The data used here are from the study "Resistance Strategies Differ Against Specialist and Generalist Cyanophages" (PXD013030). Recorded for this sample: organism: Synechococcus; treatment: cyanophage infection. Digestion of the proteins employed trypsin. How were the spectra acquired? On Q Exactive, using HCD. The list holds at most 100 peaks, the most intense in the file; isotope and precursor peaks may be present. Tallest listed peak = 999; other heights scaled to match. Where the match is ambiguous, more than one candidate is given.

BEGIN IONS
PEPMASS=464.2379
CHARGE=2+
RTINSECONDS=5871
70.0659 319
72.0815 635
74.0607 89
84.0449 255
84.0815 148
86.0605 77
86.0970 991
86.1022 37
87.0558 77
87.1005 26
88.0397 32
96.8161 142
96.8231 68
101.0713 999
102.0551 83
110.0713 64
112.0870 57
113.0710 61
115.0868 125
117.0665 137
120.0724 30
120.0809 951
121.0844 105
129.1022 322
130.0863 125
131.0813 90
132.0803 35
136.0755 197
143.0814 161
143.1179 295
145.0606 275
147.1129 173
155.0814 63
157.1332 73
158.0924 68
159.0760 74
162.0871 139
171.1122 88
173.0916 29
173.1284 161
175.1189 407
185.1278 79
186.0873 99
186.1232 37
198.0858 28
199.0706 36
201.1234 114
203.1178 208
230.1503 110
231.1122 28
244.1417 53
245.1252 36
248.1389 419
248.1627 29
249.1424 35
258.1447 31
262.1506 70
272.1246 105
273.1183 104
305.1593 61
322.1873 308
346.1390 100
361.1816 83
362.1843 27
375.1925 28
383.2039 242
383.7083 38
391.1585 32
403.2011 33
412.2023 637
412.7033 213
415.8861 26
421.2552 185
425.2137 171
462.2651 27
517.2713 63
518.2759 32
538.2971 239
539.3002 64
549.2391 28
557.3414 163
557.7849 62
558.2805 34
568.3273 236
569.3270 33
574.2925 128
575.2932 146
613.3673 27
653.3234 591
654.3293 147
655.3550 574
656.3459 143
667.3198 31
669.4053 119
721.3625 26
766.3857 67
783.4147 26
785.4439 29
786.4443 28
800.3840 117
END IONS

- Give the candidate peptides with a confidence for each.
  #1 SGQSFVFR, probability 99%

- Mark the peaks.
  y1 175.12; y2 322.19; y3 421.26; y4 568.33; y5 655.36; y6 783.41; b2 145.06; b3 273.12; y1-NH3 158.09; y2-NH3 305.16; y6-NH3 766.39; y6-H2O²⁺ 383.20; a2 117.07; a3 245.13; V immonium 72.08; Q-NH3 immonium 84.04; Q immonium 101.07; R-NH3 immonium 112.09; F immonium 120.08; F immonium+i 121.08; y6-H2O²⁺+i 383.71; y4+i 569.33

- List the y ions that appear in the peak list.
  y1, y2, y3, y4, y5 and y6.

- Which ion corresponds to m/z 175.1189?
  m/z 175.1189 represents y1, namely the last residue (R), charge 1+.

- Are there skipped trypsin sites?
  There are none.